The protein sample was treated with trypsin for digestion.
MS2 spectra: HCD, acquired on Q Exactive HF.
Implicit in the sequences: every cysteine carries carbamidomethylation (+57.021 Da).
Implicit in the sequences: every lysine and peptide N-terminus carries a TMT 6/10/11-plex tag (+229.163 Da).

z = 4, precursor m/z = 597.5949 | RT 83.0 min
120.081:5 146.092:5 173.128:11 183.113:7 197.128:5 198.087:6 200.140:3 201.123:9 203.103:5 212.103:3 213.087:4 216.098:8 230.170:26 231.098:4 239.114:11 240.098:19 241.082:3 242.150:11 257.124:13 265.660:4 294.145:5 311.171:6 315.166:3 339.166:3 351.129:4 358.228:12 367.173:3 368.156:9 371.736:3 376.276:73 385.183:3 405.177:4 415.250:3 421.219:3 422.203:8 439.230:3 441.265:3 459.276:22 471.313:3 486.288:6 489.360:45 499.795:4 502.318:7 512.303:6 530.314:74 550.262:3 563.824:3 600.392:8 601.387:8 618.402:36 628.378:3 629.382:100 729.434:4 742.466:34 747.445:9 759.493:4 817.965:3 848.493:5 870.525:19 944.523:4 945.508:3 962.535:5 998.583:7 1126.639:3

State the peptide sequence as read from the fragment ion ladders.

The precursor is at m/z 597.5949, its charge is 4+, and its neutral mass is 2386.350 Da.

y ions in order from the C-terminus, measured from water plus a proton (19.018):
y1 376.276: +357.258 = K(+229.16)
y2 489.360: +113.084 = L/I
y3 618.402: +129.042 = E
y4 747.445: +129.043 = E
y5 848.493: +101.048 = T
y6 962.535: +114.042 = N
Last y ion to whole peptide (MH+): 1424.82 = an open gap

b ions, from the N-terminus, starting at a proton (1.007):
b1 358.228: +357.221 = Q with the terminal +229.16
b2 459.276: +101.048 = T
b3 530.314: +71.038 = A
b4 629.382: +99.068 = V
b5 742.466: +113.084 = L/I
b6 870.525: +128.059 = Q
b7 998.583: +128.058 = Q
b8 1126.639: +128.056 = Q

b 1126.639 plus y 962.535 differs from the neutral mass plus two protons by 299.19 = an open gap

What the steps support is QTAVLQQQ<299.19>NTEELK; they leave the rest open. L stands for leucine or isoleucine, which have the same mass.

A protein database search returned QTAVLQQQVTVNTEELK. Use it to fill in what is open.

299.19 = VTV (calculated 299.185)
The whole peptide comes to 2386.347 Da, against 2386.350 measured.

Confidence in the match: very strong
Identified fragments: internal VT-CO (173.128); internal VT-H2O (183.113); internal NT-H2O (198.087); internal VT (201.123); internal TE-CO (203.103); internal TE-H2O (213.087); internal NT (216.098); whole tag (230.170); internal TE (231.098); internal LQ (242.150); internal QQ (257.124); internal TVN (315.166); b1 (358.228); y1 (376.276); internal QQQ (385.183); b2-H2O (441.265); b2 (459.276); y2 (489.360); a3 (502.318); b3-H2O (512.303); b3 (530.314); y3-H2O (600.392); a4 (601.387); y3 (618.402); b4 (629.382); y4-H2O (729.434); b5 (742.466); y4 (747.445); y5 (848.493); b6 (870.525); y6-H2O (944.523); y6-NH3 (945.508); y6 (962.535); b7 (998.583); b8 (1126.639)